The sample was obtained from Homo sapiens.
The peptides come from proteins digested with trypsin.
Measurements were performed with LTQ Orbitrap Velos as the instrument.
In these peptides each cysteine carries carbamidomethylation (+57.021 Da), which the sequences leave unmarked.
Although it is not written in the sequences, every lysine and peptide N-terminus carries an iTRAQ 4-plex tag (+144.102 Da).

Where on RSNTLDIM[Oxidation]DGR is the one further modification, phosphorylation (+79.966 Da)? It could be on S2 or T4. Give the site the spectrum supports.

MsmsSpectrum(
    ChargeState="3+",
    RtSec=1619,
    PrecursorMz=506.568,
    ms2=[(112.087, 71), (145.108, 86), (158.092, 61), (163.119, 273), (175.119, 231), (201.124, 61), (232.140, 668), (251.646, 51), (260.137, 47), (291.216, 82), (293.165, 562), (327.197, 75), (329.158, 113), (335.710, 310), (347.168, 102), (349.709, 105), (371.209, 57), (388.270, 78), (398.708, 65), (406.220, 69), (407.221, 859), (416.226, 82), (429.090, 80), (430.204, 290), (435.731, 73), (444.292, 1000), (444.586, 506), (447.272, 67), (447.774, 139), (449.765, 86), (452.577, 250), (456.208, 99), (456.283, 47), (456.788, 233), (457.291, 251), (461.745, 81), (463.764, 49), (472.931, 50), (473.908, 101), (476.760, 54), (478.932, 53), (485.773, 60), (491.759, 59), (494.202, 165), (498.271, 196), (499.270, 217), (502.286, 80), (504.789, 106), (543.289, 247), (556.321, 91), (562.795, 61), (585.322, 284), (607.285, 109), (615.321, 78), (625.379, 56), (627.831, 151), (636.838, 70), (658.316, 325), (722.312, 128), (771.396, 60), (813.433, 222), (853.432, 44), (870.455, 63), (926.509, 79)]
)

Agreement with b3 2+ at 251.646 and b3 at 502.286 is found for T4 but not for S2. The site of modification is T4; the peptide is RSNT[Phospho]LDIM[Oxidation]DGR.

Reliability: confident
Marked peaks: 175.119 [y1]; 232.140 [y2]; 347.168 [y3]; 494.202 [y4]; 607.285 [y5]; 722.312 [y6]; 502.286 [b3]; 251.646 [b3 2+]; 456.208 [b6 2+]; 158.092 [y1-NH3]; 329.158 [y3-H2O]; 430.204 [y4-CH4SO]; 543.289 [y5-CH4SO]; 658.316 [y6-CH4SO]; 771.396 [y7-CH4SO]; 585.322 [b4-H3PO4]; 293.165 [b4-H3PO4 2+]; 349.709 [b5-H3PO4 2+]; 813.433 [b6-H3PO4]; 407.221 [b6-H3PO4 2+]; 926.509 [b7-H3PO4]; 463.764 [b7-H3PO4 2+]; 473.908 [precursor-H3PO4 3+]; 112.087 [imm R-NH3]; 145.108 [tag ion]